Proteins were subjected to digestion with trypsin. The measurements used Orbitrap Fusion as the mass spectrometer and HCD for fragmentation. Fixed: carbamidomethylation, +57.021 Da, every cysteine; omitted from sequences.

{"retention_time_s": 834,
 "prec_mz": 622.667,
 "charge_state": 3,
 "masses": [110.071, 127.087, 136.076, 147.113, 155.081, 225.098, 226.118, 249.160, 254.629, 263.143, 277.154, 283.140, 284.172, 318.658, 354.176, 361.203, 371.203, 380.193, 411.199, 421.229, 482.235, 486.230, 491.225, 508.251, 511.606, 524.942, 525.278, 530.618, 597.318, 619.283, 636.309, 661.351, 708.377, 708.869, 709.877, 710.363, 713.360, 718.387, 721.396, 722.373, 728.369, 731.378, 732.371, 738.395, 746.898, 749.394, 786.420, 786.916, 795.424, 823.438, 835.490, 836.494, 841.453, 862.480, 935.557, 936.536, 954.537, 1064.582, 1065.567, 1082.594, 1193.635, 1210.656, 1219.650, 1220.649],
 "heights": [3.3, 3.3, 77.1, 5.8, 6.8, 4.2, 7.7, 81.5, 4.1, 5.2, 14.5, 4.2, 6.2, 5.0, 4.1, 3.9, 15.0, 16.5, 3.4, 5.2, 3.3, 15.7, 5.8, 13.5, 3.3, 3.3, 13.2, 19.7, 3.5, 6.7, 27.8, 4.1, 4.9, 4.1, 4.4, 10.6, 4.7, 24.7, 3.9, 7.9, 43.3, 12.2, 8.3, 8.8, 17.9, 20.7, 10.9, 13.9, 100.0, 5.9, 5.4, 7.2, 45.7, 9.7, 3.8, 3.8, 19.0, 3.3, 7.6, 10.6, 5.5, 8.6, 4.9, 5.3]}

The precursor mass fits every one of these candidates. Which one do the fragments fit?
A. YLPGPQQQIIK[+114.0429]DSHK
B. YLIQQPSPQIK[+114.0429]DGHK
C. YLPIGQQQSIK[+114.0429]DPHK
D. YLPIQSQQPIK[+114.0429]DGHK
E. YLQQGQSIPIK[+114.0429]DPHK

It is A, YLPGPQQQIIK[+114.0429]DSHK. The matched b and y ions number 14 for A, 5 for B, 6 for C, 5 for D and 5 for E.

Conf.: 99%
Peak annotations: 147.113 = y1, 284.172 = y2, 371.203 = y3, 486.230 = y4, 728.369 = y5, 841.453 = y6, 421.229 = y6++, 954.537 = y7, 1082.594 = y8, 1210.656 = y9, 718.387 = y11++, 746.898 = y12++, 795.424 = y13++, 530.618 = y13+++, 277.154 = b2, 354.176 = y3-NH3, 710.363 = y5-H2O, 823.438 = y6-H2O, 1064.582 = y8-H2O, 1065.567 = y8-NH3, 1193.635 = y9-NH3, 597.318 = y9-NH3++, 661.351 = y10-NH3++, 709.877 = y11-NH3++, 786.420 = y13-H2O++, 786.916 = y13-NH3++, 249.160 = a2, 127.087 = int PG-CO, 155.081 = int PG, 225.098 = int SH, 226.118 = int PQ, 283.140 = int GPQ, 380.193 = int PGPQ, 411.199 = int GPQQ, 482.235 = int PQQQ, 508.251 = int PGPQQ, 636.309 = int PGPQQQ, 110.071 = imm. H, 136.076 = imm. Y